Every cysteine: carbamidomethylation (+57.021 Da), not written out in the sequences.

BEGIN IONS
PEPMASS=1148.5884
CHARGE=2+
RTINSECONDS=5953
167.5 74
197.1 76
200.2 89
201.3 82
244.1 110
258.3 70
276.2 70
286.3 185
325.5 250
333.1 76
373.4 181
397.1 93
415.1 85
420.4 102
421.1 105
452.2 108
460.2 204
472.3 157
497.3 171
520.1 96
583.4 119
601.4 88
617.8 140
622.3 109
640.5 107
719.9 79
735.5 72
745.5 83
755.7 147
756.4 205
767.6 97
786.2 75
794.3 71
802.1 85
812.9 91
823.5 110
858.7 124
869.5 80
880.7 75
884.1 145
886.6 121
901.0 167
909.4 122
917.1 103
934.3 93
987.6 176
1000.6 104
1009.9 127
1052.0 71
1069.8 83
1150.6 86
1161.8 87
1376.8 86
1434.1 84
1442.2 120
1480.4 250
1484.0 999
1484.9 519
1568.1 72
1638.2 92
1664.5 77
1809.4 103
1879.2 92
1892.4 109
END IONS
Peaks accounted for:
- 276.2: y2 +TR
- 745.5: y6
- 858.7: y7 +L
- 987.6: y8 +E
- 1484.0: y13
- 1879.2: y17
- 286.3: b3 +VEG
- 909.4: b9
- 1069.8: y9-NH3
- 794.3: b8-H2O
- 1484.9: y13 13C
Peptide call: VEGMAPVQPGDQVELLIDQTR as its M+1 isotope
Match confidence: 0.80
Competing matches: another sequence or form (prob. 0.20)
Neutral mass: 2295.162 Da (M+1 peak)

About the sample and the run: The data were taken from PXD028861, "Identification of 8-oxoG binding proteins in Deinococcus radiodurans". Source species: Deinococcus radiodurans R1 = ATCC 13939 = DSM 20539. The sample: strain: R1 (ATCC 13939); material: whole-cell lysate; genotype: wild type; treatment: 8-oxoG-modified RNA bait; medium: TGY; time: harvested at OD600 0.8; extract: RNA affinity pull-down eluate. Enzyme: trypsin. Fragmentation by HCD. Expect fragment mass errors of up to 0.5 m/z.